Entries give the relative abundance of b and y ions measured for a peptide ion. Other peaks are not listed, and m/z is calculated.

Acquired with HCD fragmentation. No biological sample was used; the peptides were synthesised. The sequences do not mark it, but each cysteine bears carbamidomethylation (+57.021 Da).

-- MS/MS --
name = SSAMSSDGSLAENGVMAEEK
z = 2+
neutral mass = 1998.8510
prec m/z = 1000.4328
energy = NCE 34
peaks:
    147.113 = 28 y1+
    246.108 = 94 b3+
    276.155 = 29 y2+
    476.235 = 72 y4+
    607.276 = 100 y5+
    763.365 = 48 y7+
    877.408 = 59 y8+
    1006.451 = 47 y9+
    1077.488 = 79 y10+
    1190.572 = 32 y11+
    1334.626 = 31 y13+
    1536.685 = 38 y15+
    1623.717 = 33 y16+

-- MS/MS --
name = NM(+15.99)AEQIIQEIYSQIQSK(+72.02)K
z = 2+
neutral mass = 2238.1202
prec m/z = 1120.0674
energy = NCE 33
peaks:
    147.113 = 8 y1+
    262.086 = 100 b2+
    333.123 = 52 b3+
    347.229 = 18 y2+
    434.261 = 42 y3+
    462.165 = 48 b4+
    562.320 = 36 y4+
    590.224 = 43 b5+
    675.404 = 31 y5+
    703.308 = 36 b6+
    803.462 = 15 y6+
    816.392 = 12 b7+
    825.459 = 3 y13++
    890.494 = 45 y7+
    944.451 = 5 b8+
    1053.557 = 59 y8+
    1073.493 = 7 b9+
    1166.642 = 28 y9+
    1186.577 = 3 b10+
    1295.684 = 29 y10+
    1423.743 = 31 y11+
    1536.827 = 45 y12+
    1649.911 = 13 y13+
    1777.969 = 7 y14+
    1907.012 = 3 y15+

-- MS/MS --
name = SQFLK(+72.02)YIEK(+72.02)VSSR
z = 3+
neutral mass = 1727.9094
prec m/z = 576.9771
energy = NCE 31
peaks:
    175.095 = 15 y3++
    175.119 = 11 y1+
    216.098 = 39 b2+
    262.151 = 12 y2+
    324.687 = 6 y5++
    338.687 = 7 b5++
    349.183 = 49 y3+
    363.166 = 44 b3+
    445.751 = 16 y7++
    448.251 = 60 y4+
    476.250 = 3 b4+
    627.340 = 3 y9++
    641.340 = 4 b9++
    648.367 = 38 y5+
    676.366 = 5 b5+
    777.410 = 100 y6+
    839.430 = 12 b6+
    890.494 = 27 y7+
    952.514 = 2 b7+
    1053.557 = 7 y8+

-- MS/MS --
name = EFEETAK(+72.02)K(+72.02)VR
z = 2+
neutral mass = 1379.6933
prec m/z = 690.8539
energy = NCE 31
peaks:
    175.119 = 100 y1+
    274.187 = 12 y2+
    277.118 = 11 b2+
    423.756 = 4 y6++
    454.206 = 13 b7++
    474.303 = 19 y3+
    535.203 = 9 b4+
    552.798 = 1 y8++
    626.333 = 3 y9++
    636.251 = 6 b5+
    674.420 = 15 y4+
    745.457 = 26 y5+
    846.504 = 28 y6+
    907.404 = 66 b7+
    975.547 = 17 y7+
    1104.589 = 20 y8+

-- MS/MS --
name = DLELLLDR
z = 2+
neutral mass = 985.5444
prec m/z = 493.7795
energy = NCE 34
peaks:
    175.119 = 54 y1+
    229.118 = 61 b2+
    258.661 = 2 y4++
    290.146 = 18 y2+
    358.161 = 32 b3+
    403.230 = 46 y3+
    471.245 = 5 b4+
    516.314 = 68 y4+
    629.398 = 94 y5+
    758.441 = 100 y6+

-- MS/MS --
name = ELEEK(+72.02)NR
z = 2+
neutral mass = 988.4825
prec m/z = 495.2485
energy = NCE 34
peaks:
    175.119 = 22 y1+
    243.134 = 4 b2+
    289.162 = 38 y2+
    372.177 = 2 b3+
    489.278 = 100 y3+
    618.321 = 100 y4+
    747.363 = 73 y5+